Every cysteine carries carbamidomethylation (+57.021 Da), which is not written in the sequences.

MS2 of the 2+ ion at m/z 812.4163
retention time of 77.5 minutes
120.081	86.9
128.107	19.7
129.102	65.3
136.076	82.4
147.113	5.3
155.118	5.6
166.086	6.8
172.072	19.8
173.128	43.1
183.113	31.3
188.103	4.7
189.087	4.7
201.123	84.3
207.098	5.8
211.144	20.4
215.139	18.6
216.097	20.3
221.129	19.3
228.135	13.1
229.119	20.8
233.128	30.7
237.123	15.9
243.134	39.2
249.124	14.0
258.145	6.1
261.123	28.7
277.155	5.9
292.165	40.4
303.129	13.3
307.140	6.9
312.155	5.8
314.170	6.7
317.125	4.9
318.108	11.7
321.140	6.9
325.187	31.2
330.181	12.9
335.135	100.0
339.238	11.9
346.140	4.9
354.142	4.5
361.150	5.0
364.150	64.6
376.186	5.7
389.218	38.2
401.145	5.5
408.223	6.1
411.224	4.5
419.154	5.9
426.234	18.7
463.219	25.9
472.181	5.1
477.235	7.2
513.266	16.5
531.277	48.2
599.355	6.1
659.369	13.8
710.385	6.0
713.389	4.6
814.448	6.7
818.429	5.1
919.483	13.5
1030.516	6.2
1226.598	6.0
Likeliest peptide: VTFDIEPYKPINTS - confident, 99%
Elemental formula: C75H114N16O24
Theoretical neutral mass: 1622.8192 Da
Bonds covered: 7 of 13
Protein: Eukaryotic peptide chain release factor subunit 1 (SUP45, P12385)
Location: 107-120
Neutral mass: 1622.818 Da
Peaks accounted for: 120.08 (Imm-F), 136.08 (Imm-Y), 173.13 (a2), 183.11 (b2-H2O), 189.09 (y2-H2O), 201.12 (b2), 207.10 (y2), 303.13 (y3-H2O), 321.14 (y3), 325.19 (PIN internal), 330.18 (b3-H2O), 339.24 (KPI internal), 346.14 (TFD-H2O internal), 364.15 (TFD internal), 376.19 (FDI internal), 389.22 (PYK internal), 426.23 (PINT internal), 463.22 (b4), 477.24 (TFDI internal), 513.27 (y5-H2O), 531.28 (y5), 599.36 (PYKPI internal), 659.37 (y6), 919.48 (y8), 1030.52 (y9-H2O)

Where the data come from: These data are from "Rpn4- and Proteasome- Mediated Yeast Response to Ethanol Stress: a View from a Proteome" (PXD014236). Species: Saccharomyces cerevisiae. Baker's yeast strains (wild type, RPN4 deletion, and reduced-proteasome PRE1 promoter mutant) were exposed briefly to ethanol. The proteomes were compared to see how the ubiquitin-proteasome system and Rpn4 shape the ethanol stress response. The sample: medium: YPD. Digestion protease: trypsin. Mass spectrometer used: Q Exactive HF.